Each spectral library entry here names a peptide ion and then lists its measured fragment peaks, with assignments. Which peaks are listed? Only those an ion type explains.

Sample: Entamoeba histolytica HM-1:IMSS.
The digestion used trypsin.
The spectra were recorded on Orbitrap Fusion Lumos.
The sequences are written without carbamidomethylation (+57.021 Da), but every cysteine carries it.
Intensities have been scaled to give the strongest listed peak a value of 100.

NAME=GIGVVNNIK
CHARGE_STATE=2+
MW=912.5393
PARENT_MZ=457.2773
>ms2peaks
129.102: 23 [y(1)-H2O+]
130.086: 5 [y(1)-NH3+]
143.118: 100 [a(2)+]
147.113: 9 [y(1)+]
157.097: 4 [internal GV]
171.113: 19 [b(2)+]
200.140: 1 [a(3)+]
214.119: 3 [internal VN]
228.134: 11 [b(3)+]
229.093: 3 [internal NN]
256.165: 2 [internal GVV]
260.196: 3 [y(2)+]
294.181: 2 [y(5)++]
299.208: 4 [a(4)+]
327.202: 2 [b(4)+]
328.161: 7 [internal VNN]
342.177: 2 [internal NNI]
357.212: 2 [y(3)-NH3+]
374.240: 4 [y(3)+]
441.247: 2 [internal VNNI]
448.272: 3 [p-H2O++]
471.256: 4 [y(4)-NH3+]
488.283: 10 [y(4)+]
570.326: 2 [y(5)-NH3+]
587.350: 26 [y(5)+]
636.346: 1 [b(7)-H2O+]
686.419: 4 [y(6)+]
726.413: 3 [y(7)-NH3+]
743.439: 44 [y(7)+]
$$$$
Confidence: 0.99

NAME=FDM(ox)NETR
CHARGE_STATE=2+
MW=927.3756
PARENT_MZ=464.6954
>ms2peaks
120.081: 100 [imm F]
175.119: 11 [y(1)+]
235.108: 11 [a(2)+]
263.071: 3 [internal DM(ox)]
263.102: 8 [b(2)+]
276.166: 15 [y(2)+]
301.647: 4 [y(5)-CH4SO++]
333.647: 4 [y(5)++]
405.208: 4 [y(3)+]
432.696: 4 [p-CH4SO++]
519.253: 16 [y(4)+]
602.288: 21 [y(5)-CH4SO+]
666.283: 15 [y(5)+]
717.314: 29 [y(6)-CH4SO+]
781.314: 16 [y(6)+]
$$$$
Confidence: 0.99

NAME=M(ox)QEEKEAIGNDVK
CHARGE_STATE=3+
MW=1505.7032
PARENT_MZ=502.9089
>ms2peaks
212.103: 8 [b(2)-CH4SO+]
228.171: 8 [y(2)-H2O+]
246.181: 87 [y(2)+]
259.075: 7 [b(2)-NH3+]
276.101: 20 [b(2)+]
287.099: 33 [internal GND]
341.146: 11 [b(3)-CH4SO+]
361.208: 7 [y(3)+]
386.167: 8 [internal GNDV]
400.182: 10 [internal IGND]
405.144: 9 [b(3)+]
431.686: 5 [b(7)++]
475.251: 5 [y(4)+]
481.576: 6 [p-CH4SO+++]
487.269: 7 [y(9)++]
532.272: 100 [y(5)+]
534.185: 9 [b(4)+]
607.308: 11 [y(11)-H2O++]
645.357: 41 [y(6)+]
671.830: 16 [y(12)-NH3++]
716.393: 39 [y(7)+]
791.322: 7 [b(6)+]
845.430: 16 [y(8)+]
862.363: 14 [b(7)+]
$$$$
Confidence: 0.99

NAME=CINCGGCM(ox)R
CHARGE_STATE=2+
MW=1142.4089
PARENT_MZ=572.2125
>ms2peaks
133.043: 17 [a(1)+]
175.119: 5 [y(1)+]
246.127: 100 [a(2)+]
274.122: 11 [b(2)+]
275.081: 2 [internal NC]
322.156: 3 [y(2)+]
388.165: 6 [b(3)+]
475.209: 4 [y(4)-CH4SO+]
532.231: 13 [y(5)-CH4SO+]
539.208: 3 [y(4)+]
563.208: 3 [p-H2O++]
596.226: 12 [y(5)+]
692.260: 19 [y(6)-CH4SO+]
756.254: 10 [y(6)+]
806.302: 59 [y(7)-CH4SO+]
853.275: 4 [y(7)-NH3+]
870.300: 35 [y(7)+]
919.384: 3 [y(8)-CH4SO+]
$$$$
Confidence: 0.99

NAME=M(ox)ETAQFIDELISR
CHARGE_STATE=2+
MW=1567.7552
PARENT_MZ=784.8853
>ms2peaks
173.092: 8 [internal TA]
175.119: 14 [y(1)+]
200.103: 5 [internal AQ]
201.123: 3 [internal IS]
213.087: 16 [b(2)-CH4SO+]
229.118: 4 [internal ID]
249.090: 32 [a(2)+]
259.075: 28 [b(2)-H2O+]
262.151: 22 [y(2)+]
277.085: 70 [b(2)+]
283.140: 4 [internal TAQ-H2O]
301.151: 6 [internal TAQ]
314.135: 10 [b(3)-CH4SO+]
358.162: 4 [internal IDE]
358.208: 10 [y(3)-NH3+]
360.122: 19 [b(3)-H2O+]
375.235: 13 [y(3)+]
378.133: 27 [b(3)+]
431.160: 13 [b(4)-H2O+]
449.170: 8 [b(4)+]
488.319: 16 [y(4)+]
551.798: 4 [y(9)-H2O++]
577.227: 6 [b(5)+]
599.352: 4 [y(5)-H2O+]
617.362: 36 [y(5)+]
637.840: 3 [y(11)-H2O++]
724.294: 4 [b(6)+]
732.388: 52 [y(6)+]
845.472: 59 [y(7)+]
992.540: 100 [y(8)+]
1102.588: 10 [y(9)-H2O+]
1103.574: 27 [y(9)-NH3+]
1120.598: 60 [y(9)+]
1174.616: 3 [y(10)-NH3+]
1191.636: 71 [y(10)+]
1274.675: 6 [y(11)-H2O+]
1275.665: 6 [y(11)-NH3+]
1292.684: 65 [y(11)+]
1421.725: 8 [y(12)+]
$$$$
Confidence: 0.99